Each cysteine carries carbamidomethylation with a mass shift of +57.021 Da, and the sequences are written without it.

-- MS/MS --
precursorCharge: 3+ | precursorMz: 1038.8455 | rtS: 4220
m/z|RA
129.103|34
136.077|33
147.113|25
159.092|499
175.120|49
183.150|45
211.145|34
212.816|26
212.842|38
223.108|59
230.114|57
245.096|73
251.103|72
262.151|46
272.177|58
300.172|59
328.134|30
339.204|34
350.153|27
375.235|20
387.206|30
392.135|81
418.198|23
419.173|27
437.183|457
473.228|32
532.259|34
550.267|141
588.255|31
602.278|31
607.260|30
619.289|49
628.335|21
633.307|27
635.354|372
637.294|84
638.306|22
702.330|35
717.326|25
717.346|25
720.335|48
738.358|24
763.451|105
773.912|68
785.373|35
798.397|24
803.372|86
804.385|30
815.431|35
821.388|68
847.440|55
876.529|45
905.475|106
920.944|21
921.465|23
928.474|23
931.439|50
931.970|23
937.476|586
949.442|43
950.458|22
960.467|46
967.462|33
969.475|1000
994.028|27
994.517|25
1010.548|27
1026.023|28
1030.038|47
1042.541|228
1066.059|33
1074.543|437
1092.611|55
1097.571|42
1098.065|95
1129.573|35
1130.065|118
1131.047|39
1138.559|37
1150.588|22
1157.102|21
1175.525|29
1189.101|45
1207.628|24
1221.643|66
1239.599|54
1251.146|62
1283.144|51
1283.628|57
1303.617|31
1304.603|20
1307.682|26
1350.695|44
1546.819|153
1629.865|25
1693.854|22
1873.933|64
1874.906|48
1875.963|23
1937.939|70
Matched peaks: 175.120 -> y1 +R | 262.151 -> y2 +S | 375.235 -> y3 +I | 635.354 -> y5 +PY | 763.451 -> y6 +K | 876.529 -> y7 +I | 1092.611 -> y9 +SE | 1221.643 -> y10 +E | 1350.695 -> y11 +E | 1546.819 -> y13 +PV | 773.912 -> y13++ | 1693.854 -> y14 +M(ox) | 847.440 -> y14++ | 920.944 -> y15++ +M(ox) | 1937.939 -> y16 +P | 969.475 -> y16++ | 1026.023 -> y17++ +I | 1074.543 -> y18++ +P | 1138.559 -> y19++ +Q | 1189.101 -> y20++ +T | 1283.144 -> y22++ +ST | 251.103 -> b2 +SY | 437.183 -> b3 +W | 550.267 -> b4 +L | 637.294 -> b5 +S | 738.358 -> b6 +T | 967.462 -> b8 +TQ | 1629.865 -> y14-CH4SO | 815.431 -> y14-CH4SO++ | 1873.933 -> y16-CH4SO | 937.476 -> y16-CH4SO++ | 960.467 -> y16-H2O++ | 1042.541 -> y18-CH4SO++ | 1129.573 -> y19-H2O++ | 1130.065 -> y19-NH3++ | 1157.102 -> y20-CH4SO++ | 1251.146 -> y22-CH4SO++ | 419.173 -> b3-H2O | 532.259 -> b4-H2O | 619.289 -> b5-H2O | 720.335 -> b6-H2O | 821.388 -> b7-H2O | 949.442 -> b8-H2O | 223.108 -> a2 | 183.150 -> int PI-CO | 211.145 -> int PI | 230.114 -> int TQ | 245.096 -> int PM(ox) | 272.177 -> int WL-CO | 300.172 -> int WL | 339.204 -> int QPI | 350.153 -> int YW | 387.206 -> int WLS | 392.135 -> int PM(ox)M(ox) | 418.198 -> int STTQ | 588.255 -> int PM(ox)M(ox)PV | 136.077 -> immonium Y | 159.092 -> immonium W
Peptide call: SYWLSTTQPIPM(ox)M(ox)PVEESEIKPYISR
Match confidence: 0.99
Competing matches: none
Mods: oxidation on M12 and oxidation on M13 | Chemical formula: C140H216N32O44S2 | Calculated monoisotopic mass: 3113.5090 Da | Precursor error: +1.8 ppm | Matched intensity: 81% | Backbone bonds with an ion: 21 of 25 | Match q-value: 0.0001 | Protein's organism: Danio rerio

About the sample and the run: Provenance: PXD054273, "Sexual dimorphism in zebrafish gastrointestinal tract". The sample is from Danio rerio. Label-free proteomics of the zebrafish gastrointestinal tract to identify proteins underlying sexual dimorphism in digestion, absorption and drug metabolism. Sample details: material: gastrointestinal tract. The peptides come from proteins digested with trypsin. Fragmentation was carried out by HCD, with Q Exactive HF as the instrument.